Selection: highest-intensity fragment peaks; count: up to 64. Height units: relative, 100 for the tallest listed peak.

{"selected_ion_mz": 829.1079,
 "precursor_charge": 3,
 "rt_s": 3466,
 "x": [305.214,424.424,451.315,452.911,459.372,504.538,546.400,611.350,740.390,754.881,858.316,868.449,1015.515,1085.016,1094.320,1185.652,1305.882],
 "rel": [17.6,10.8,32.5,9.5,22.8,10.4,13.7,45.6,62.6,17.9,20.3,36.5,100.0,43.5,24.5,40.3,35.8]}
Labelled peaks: intact tag = 305.214, y1 = 451.315, a2 = 546.400, y2 = 611.350, y3 = 740.390, y4 = 868.449, y5 = 1015.515, b8 = 1185.652
Hits:
  [TMTpro]-LRAEGPQEWVFQEC[Carbamidomethyl]K[TMTpro], good
PTMs: a TMTpro tag on the N-terminus, carbamidomethylation on C14 and a TMTpro tag on K15
Monoisotopic mass: 2484.3081 Da
Backbone bonds with an ion: 6 of 14
From protein: Insulin-degrading enzyme (IDE, P14735)
Position in protein: 401-415
Residues whose order the peaks leave open: L1-E8, W9-V10

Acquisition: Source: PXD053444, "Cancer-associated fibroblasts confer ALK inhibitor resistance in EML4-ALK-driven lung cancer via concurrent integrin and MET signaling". The sample was obtained from Homo sapiens. Sample conditions: run type: fraction series; extract: whole proteome (no phospho-enrichment); tmt channels: vehicle (DMSO) or ALK inhibitor (AL1), monoculture or coculture with fibroblasts, 4 replicates each; fraction: 15. Proteolysis was carried out with trypsin. Acquired on Q Exactive.